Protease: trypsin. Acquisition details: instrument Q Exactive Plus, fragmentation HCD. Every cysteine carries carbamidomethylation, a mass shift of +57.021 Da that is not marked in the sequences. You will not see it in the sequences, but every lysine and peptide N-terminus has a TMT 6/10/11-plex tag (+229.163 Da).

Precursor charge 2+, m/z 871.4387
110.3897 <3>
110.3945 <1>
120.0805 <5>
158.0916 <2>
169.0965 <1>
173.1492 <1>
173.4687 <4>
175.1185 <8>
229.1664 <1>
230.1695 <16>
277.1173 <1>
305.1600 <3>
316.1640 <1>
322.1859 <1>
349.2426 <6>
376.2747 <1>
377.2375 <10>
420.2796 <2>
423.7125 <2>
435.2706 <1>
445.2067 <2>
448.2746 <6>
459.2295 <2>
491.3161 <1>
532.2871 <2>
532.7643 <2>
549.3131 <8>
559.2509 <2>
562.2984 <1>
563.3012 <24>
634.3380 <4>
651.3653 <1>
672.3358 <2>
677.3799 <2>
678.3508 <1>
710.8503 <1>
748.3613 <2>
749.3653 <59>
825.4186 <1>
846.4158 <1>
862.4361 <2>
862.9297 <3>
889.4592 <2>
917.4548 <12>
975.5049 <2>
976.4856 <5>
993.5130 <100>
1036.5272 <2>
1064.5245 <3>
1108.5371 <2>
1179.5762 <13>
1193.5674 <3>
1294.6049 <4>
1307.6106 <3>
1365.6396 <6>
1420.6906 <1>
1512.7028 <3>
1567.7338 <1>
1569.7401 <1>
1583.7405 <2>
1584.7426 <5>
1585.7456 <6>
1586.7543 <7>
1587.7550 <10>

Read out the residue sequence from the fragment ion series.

Precursor (2+) at m/z 871.4387: neutral mass 1740.863 Da.

y ions, from the C-terminus, starting at water plus a proton (19.018):
y1 175.1185: +156.1007 = R
y2 322.1859: +147.0674 = F
y3 435.2706: +113.0847 = L/I
y4 549.3131: +114.0425 = N
y5 678.3508: +129.0377 = E
y6 825.4186: +147.0678 = F
y8 993.5130: +168.0944 = a gap that fits A + P (order open)
y9 1108.5371: +115.0241 = D
y10 1179.5762: +71.0391 = A
y11 1294.6049: +115.0287 = D
y12 1365.6396: +71.0347 = A
Beyond the last y ion, up to the whole peptide (MH+): 376.23 = F with the terminal +229.16

The b-ion series, read from the N-terminus, with a start of 1.007 (one proton):
b1 377.2375: +376.2302 = F with the terminal +229.16
b2 448.2746: +71.0371 = A
b3 563.3012: +115.0266 = D
b4 634.3380: +71.0368 = A
b5 749.3653: +115.0273 = D
b6 846.4158: +97.0505 = P
b7 917.4548: +71.0390 = A
b8 1064.5245: +147.0697 = F
b9 1193.5674: +129.0429 = E
b10 1307.6106: +114.0432 = N
b11 1420.6906: +113.0800 = L/I
The whole peptide (MH+ - H2O) lies 303.17 above the last b ion, matching a gap that fits F + R (order open)

Assigned peptide FADADPAFENLFR, theoretical mass 1740.867 Da. The steps do not tell L from I, so the letters chosen there are not shown by the ladders.

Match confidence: 99%
Assignments:
mz,ion
120.0805,F immonium
158.0916,y1-NH3
169.0965,int PA
175.1185,y1
230.1695,tag ion
277.1173,int FE
305.1600,y2-NH3
316.1640,int PAF
322.1859,y2
349.2426,a1
377.2375,b1
420.2796,a2
435.2706,y3
445.2067,int PAFE
448.2746,b2
532.2871,y4-NH3
549.3131,y4
559.2509,int PAFEN
563.3012,b3
634.3380,b4
672.3358,int PAFENL
678.3508,y5
749.3653,b5
825.4186,y6
846.4158,b6
862.4361,prec-H2O(2+)
862.9297,prec-NH3(2+)
889.4592,a7
917.4548,b7
975.5049,y8-H2O
976.4856,y8-NH3
993.5130,y8
1036.5272,a8
1064.5245,b8
1108.5371,y9
1179.5762,y10
1193.5674,b9
1294.6049,y11
1307.6106,b10
1365.6396,y12
1420.6906,b11